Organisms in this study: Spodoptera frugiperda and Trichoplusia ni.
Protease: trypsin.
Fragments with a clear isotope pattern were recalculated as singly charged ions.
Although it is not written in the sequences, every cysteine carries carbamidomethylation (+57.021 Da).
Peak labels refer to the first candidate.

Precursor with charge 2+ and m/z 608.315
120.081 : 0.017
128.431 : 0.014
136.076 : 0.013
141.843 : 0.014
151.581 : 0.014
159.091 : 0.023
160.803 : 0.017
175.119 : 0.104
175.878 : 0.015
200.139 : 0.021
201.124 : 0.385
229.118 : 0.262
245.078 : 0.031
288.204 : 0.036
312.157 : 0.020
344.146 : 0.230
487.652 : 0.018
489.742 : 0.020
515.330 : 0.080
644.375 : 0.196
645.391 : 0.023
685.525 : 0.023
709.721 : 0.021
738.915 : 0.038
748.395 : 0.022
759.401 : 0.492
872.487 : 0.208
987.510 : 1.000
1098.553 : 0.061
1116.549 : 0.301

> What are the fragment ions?
y1+ 175.119, y2+ 288.204, y4+ 515.330, y5+ 644.375, y6+ 759.401, y7+ 872.487, y8+ 987.510, y9+ 1116.549, b2+ 229.118, b3+ 344.146, y9-H2O+ 1098.553, a2+ 201.124, int. ED 245.078

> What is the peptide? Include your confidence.
1) VEDIDENLLR [0.99]

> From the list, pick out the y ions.
y1, y2, y4, y5, y6, y7, y8 and y9.

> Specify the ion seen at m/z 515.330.
The peak at m/z 515.330 is the ion y4+, which here means the last 4 residues (NLLR), charge 1+.